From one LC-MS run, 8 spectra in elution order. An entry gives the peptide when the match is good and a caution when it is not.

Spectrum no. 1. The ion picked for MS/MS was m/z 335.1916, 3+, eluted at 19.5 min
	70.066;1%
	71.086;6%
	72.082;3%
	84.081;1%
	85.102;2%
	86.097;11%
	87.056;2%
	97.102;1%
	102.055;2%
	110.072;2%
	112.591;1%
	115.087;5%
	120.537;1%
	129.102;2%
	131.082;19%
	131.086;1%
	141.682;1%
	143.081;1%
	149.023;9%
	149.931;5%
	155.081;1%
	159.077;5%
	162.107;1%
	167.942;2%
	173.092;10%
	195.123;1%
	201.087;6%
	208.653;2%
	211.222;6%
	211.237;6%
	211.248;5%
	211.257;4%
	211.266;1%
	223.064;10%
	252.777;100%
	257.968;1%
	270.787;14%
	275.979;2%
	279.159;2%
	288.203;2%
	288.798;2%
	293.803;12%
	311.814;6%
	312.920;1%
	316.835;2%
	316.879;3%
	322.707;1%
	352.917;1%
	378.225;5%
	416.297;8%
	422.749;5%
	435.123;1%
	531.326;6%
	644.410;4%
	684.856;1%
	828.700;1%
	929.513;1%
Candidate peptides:
  SAAEIDIRK as its M+1 isotope: 40%
  TAADIDIRK as its M+1 isotope: 15%
Neutral mass: 1002.553 Da (M+1 peak)
Peak identities under the best match: y3+ (416.297), y3++ (208.653), y4+ (531.326), y5+ (644.410), y5++ (322.707), y7++ (422.749), b2+ (159.077), y1-H2O+ (129.102), y6-H2O++ (378.225), a2+ (131.082), immonium K-NH3 (84.081), immonium L/I (86.097), immonium E (102.055)

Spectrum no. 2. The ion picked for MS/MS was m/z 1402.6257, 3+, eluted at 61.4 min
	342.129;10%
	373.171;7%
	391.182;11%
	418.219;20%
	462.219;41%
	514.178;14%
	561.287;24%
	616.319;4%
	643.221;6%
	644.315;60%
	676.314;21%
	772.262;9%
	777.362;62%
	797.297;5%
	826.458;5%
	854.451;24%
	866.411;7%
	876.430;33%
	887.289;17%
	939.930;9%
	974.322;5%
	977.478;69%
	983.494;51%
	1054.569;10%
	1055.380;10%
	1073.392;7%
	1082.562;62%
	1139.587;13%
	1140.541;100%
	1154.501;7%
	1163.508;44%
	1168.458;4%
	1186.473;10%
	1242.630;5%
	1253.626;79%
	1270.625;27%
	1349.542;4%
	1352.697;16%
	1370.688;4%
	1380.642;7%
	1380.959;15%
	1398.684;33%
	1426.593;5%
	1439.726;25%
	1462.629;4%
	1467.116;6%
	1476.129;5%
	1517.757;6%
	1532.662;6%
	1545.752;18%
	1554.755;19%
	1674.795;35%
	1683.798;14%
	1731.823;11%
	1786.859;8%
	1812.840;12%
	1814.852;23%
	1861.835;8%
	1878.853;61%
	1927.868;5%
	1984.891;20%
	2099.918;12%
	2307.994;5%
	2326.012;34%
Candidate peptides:
  NRFPEPLEVGMQFEGM(ox)PEDGDEEDSVIYTVTDVAEDK as its M+2 isotope: 99%
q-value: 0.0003
Neutral mass: 4204.855 Da (M+2 peak)
Peak identities: y3+ (391.182), y4+ (462.219), y5+ (561.287), y6+ (676.314), y7+ (777.362), y8+ (876.430), y9+ (977.478), y10+ (1140.541), y11+ (1253.626), y12+ (1352.697), y13+ (1439.726), y14+ (1554.755), y15+ (1683.798), y16+ (1812.840), y17+ (1927.868), y18+ (1984.891), y19+ (2099.918), y21+ (2326.012), y21++ (1163.508), b3+ (418.219), b5+ (644.315), b7+ (854.451), b8+ (983.494), b9+ (1082.562), b10+ (1139.587), b11+ (1270.625), b12+ (1398.684), b13+ (1545.752), b14+ (1674.795), b15+ (1731.823), b15++ (866.411), b16+ (1878.853), b16++ (939.930), b25++ (1426.593), b26++ (1476.129), b27++ (1532.662), y3-H2O+ (373.171), y21-H2O+ (2307.994), y21-H2O++ (1154.501), b16-CH4SO+ (1814.852), b16-NH3+ (1861.835), b26-H2O++ (1467.116), a5+ (616.319), a7+ (826.458), a9+ (1054.569), a11+ (1242.630), a12+ (1370.688), a13+ (1517.757), internal PED (342.129), internal PEDGD (514.178), internal PEDGDE (643.221)

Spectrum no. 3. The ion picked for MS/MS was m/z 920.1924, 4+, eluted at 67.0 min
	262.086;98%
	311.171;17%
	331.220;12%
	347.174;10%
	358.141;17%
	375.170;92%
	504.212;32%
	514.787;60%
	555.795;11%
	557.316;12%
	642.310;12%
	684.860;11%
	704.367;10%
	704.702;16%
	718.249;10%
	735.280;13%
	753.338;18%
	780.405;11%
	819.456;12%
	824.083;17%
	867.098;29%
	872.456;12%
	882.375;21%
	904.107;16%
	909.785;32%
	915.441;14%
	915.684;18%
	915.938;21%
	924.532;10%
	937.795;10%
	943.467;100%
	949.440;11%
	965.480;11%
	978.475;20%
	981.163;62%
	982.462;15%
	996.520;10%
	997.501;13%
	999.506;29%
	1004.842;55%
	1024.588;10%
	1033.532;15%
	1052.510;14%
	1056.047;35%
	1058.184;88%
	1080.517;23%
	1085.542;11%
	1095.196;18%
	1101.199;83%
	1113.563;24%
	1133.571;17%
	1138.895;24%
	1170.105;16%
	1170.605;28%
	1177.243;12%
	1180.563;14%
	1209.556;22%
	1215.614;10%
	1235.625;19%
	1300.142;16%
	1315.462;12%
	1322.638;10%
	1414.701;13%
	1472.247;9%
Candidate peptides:
  M(ox)NLEC(cam)ALTQEMLDIAC(cam)EIRPQDVC(cam)LVPERR as its M+2 isotope: 50%
  M(ox)NLEC(cam)AITQEMLDIAC(cam)EIRPQDVC(cam)LVPERR as its M+2 isotope: 50%
Neutral mass: 3676.740 Da (M+2 peak)
Peak identities under the best match: y2+ (331.220), y4+ (557.316), y8++ (514.787), y11++ (684.860), y13++ (819.456), y16++ (999.506), y17++ (1056.047), y17+++ (704.367), y18++ (1113.563), y19++ (1170.105), y19+++ (780.405), y20++ (1235.625), y20+++ (824.083), y21++ (1300.142), y21+++ (867.098), y22+++ (909.785), y23++ (1414.701), y23+++ (943.467), y24+++ (981.163), y25+++ (1004.842), y26+++ (1058.184), y27+++ (1101.199), y28+++ (1138.895), b2+ (262.086), b3+ (375.170), b4+ (504.212), b6+ (735.280), b3-CH4SO+ (311.171), b3-NH3+ (358.141), b6-NH3+ (718.249), a3+ (347.174), precursor-NH3++++ (915.441), y17+++ 13C (704.702), precursor-NH3++++ 13C (915.684), precursor-NH3++++ 13C2 (915.938), y19++ 13C (1170.605)

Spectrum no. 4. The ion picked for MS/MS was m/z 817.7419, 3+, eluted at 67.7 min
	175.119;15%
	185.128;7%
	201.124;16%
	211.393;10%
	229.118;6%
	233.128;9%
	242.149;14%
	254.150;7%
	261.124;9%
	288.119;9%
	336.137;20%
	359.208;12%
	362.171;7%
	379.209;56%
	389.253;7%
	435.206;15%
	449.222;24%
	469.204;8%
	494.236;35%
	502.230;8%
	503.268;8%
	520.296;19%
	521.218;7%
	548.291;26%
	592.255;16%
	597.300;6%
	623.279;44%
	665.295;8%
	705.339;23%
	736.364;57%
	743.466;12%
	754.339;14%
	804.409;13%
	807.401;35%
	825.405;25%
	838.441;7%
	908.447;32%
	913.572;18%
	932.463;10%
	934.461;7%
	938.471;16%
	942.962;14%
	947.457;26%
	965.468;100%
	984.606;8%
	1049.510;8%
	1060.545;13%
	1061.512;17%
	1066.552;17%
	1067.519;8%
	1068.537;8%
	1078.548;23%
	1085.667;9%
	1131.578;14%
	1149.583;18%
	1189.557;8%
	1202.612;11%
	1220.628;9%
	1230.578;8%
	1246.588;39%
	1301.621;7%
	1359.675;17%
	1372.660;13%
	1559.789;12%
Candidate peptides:
  VGFMLPYTGTYAALGTAIEN(deam)GFR as its M+1 isotope: 80%
Neutral mass: 2450.204 Da (M+1 peak)
Peak identities: y1+ (175.119), y3+ (379.209), y4+ (494.236), y5+ (623.279), y6+ (736.364), y7+ (807.401), y8+ (908.447), y9+ (965.468), y10+ (1078.548), y11+ (1149.583), y12+ (1220.628), b4+ (435.206), b5+ (548.291), b10+ (1067.519), b11+ (1230.578), b12+ (1301.621), b13+ (1372.660), y9-H2O+ (947.457), y10-H2O+ (1060.545), y11-H2O+ (1131.578), y12-H2O+ (1202.612), y18-H2O++ (942.962), b10-H2O+ (1049.510), a5+ (520.296), internal AL (185.128), internal PY-CO (233.128), internal ALG (242.149), internal PY (261.124), internal GFM (336.137), internal PYT (362.171), internal GFML (449.222)

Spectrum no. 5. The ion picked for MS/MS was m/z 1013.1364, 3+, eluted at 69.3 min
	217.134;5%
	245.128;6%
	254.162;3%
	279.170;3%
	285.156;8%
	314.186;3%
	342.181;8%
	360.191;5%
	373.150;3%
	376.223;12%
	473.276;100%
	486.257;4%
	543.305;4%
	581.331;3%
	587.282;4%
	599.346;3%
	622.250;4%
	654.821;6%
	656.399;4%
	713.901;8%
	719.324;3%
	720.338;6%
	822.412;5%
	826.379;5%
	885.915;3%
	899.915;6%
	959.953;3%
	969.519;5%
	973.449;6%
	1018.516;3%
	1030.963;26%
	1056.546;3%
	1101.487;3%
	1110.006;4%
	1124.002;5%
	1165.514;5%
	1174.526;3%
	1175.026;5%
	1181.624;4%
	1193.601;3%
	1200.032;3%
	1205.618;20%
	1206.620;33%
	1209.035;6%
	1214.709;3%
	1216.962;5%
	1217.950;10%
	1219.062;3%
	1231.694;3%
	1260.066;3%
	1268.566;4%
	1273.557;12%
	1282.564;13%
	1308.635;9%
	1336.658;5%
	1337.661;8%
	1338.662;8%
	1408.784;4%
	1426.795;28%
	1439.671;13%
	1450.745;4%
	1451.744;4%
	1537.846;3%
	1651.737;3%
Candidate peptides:
  RPAAFPETVSHDMPDFFDWTSEPPFI as its M+1 isotope: 99%
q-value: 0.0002
From protein: Enoyl-CoA hydratase (H16_B0756, Q0K371)
Neutral mass: 3036.387 Da (M+1 peak)
Peak identities: y2+ (279.170), y3+ (376.223), y4+ (473.276), b2+ (254.162), b5+ (543.305), b9+ (969.519), b10+ (1056.546), b11+ (1193.601), b12+ (1308.635), b12++ (654.821), b13+ (1439.671), b13++ (720.338), b15++ (826.379), b16++ (899.915), b17++ (973.449), b18++ (1030.963), b19++ (1124.002), b20++ (1174.526), b22++ (1282.564), b20-H2O++ (1165.514), b21-H2O++ (1209.035), b22-H2O++ (1273.557), internal FP-CO (217.134), internal FP (245.128), internal PPF (342.181), internal PDFFD (622.250), b20++ 13C (1175.026)

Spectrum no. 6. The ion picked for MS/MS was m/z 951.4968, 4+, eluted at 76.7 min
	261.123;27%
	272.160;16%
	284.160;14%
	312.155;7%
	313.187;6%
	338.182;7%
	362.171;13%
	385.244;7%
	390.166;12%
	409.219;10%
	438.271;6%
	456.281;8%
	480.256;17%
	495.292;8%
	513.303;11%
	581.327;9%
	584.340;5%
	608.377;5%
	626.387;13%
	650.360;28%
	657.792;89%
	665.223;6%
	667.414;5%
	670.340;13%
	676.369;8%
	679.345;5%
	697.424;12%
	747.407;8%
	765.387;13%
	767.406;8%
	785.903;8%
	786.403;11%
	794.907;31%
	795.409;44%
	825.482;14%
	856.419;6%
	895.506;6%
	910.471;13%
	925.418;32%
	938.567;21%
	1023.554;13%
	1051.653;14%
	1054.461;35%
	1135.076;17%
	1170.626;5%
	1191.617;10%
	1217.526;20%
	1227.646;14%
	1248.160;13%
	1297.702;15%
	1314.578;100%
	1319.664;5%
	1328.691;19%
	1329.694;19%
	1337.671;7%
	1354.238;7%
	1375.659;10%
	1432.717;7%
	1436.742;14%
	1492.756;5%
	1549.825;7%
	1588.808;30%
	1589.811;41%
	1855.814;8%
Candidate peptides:
  SALLAGLAQILPDAALLWKPEDTVPYEC(cam)DGLAAYR as its M+2 isotope: 99%
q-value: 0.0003
From protein: FAD-binding protein (glcD1, Q0K752)
Neutral mass: 3801.958 Da (M+2 peak)
Peak identities: y2+ (338.182), y3+ (409.219), y4+ (480.256), y6+ (650.360), y7+ (765.387), y8+ (925.418), y9+ (1054.461), y10+ (1217.526), y11+ (1314.578), y11++ (657.792), y16+ (1855.814), y24++ (1375.659), b3+ (272.160), b4+ (385.244), b5+ (456.281), b6+ (513.303), b7+ (626.387), b8+ (697.424), b9+ (825.482), b10+ (938.567), b11+ (1051.653), b5-H2O+ (438.271), b6-H2O+ (495.292), b7-H2O+ (608.377), internal PY (261.123), internal LAQ (313.187), internal PYE (390.166), internal PDAALL (581.327), internal PYEC(cam)D (665.223)

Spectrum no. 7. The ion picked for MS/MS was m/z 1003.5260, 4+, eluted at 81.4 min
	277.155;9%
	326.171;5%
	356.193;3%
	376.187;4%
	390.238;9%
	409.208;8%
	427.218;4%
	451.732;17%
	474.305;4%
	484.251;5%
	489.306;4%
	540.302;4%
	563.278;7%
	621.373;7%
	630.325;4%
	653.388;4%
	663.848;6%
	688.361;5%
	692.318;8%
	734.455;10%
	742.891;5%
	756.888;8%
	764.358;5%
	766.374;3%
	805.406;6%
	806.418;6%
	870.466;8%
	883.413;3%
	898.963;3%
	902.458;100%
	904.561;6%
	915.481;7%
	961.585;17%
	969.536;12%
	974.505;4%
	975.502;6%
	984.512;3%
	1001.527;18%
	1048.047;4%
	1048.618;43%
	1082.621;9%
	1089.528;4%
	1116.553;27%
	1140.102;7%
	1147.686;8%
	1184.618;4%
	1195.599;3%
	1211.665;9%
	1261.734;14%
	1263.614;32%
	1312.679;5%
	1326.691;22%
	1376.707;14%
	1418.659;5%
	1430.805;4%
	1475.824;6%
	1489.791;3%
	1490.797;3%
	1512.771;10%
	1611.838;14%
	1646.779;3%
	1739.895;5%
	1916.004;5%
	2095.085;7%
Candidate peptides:
  GLATERLEVLEDWVQGGLQPDLTLLFDVPLETASER as its M+1 isotope: 99%
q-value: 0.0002
From protein: Thymidylate kinase (tmk, Q0KBC0)
Neutral mass: 4010.075 Da (M+1 peak)
Peak identities: y5+ (563.278), y6+ (692.318), y7+ (805.406), y8+ (902.458), y8++ (451.732), y9+ (1001.527), y10+ (1116.553), y11+ (1263.614), y12+ (1376.707), y13+ (1489.791), y17+ (1916.004), b8+ (870.466), b9+ (969.536), b10+ (1082.621), b11+ (1211.665), b12+ (1326.691), b12++ (663.848), b13+ (1512.771), b13++ (756.888), b14+ (1611.838), b14++ (806.418), b15+ (1739.895), b16++ (898.963), b19+ (2095.085), b19++ (1048.047), b18-NH3++ (975.502), internal PDL (326.171), internal QGGL (356.193), internal LFD (376.187), internal PDLT (427.218), internal PDLTL (540.302), internal PDLTLL (653.388), y13+ 13C (1490.797)

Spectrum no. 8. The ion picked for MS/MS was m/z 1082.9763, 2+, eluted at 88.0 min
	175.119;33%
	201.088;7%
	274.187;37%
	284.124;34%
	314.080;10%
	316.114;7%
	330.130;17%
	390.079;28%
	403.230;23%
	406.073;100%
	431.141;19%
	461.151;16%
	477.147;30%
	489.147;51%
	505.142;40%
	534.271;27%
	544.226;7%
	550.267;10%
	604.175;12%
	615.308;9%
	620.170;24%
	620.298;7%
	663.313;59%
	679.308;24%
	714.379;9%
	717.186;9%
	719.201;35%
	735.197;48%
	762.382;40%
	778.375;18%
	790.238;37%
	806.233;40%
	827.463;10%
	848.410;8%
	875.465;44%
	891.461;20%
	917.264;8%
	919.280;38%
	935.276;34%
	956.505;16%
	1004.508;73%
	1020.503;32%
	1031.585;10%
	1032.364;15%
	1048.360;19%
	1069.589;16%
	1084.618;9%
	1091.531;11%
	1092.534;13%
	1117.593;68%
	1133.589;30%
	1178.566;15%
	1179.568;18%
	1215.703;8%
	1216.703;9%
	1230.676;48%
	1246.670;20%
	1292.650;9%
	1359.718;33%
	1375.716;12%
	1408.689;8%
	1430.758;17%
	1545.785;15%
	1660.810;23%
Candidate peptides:
  C(pyrocam)DM(ox)VDDAELLELVEMEVR: 75%
Neutral mass: 2163.938 Da
Peak identities: y1+ (175.119), y2+ (274.187), y3+ (403.230), y4+ (534.271), y5+ (663.313), y6+ (762.382), y7+ (875.465), y8+ (1004.508), y9+ (1117.593), y10+ (1230.676), y11+ (1359.718), y12+ (1430.758), y13+ (1545.785), y14+ (1660.810), b3+ (406.073), b4+ (505.142), b5+ (620.170), b6+ (735.197), b7+ (806.233), b8+ (935.276), b9+ (1048.360), b6-H2O+ (717.186), b8-H2O+ (917.264), a4+ (477.147), internal AE (201.088), internal DAE (316.114), internal VDD (330.130), internal DDAE (431.141)

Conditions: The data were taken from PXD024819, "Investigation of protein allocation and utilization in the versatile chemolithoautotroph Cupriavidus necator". The sample under study is from Cupriavidus necator H16. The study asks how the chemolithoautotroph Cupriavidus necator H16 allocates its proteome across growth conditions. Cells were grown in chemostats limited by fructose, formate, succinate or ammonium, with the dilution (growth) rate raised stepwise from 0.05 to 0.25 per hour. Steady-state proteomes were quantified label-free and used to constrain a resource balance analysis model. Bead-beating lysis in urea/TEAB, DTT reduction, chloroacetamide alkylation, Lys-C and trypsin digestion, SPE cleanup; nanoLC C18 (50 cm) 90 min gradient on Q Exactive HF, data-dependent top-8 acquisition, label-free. Sample details: strain: H16 (DSM 428); genome: GCA_000009285.2; material: whole cells; setting: chemostat steady state; medium: minimal medium, ammonium limitation (fructose carbon source); dilution rate: 0.20 per hour. The peptides come from proteins digested with trypsin. Fragmentation was carried out by HCD, with Q Exactive HF as the instrument.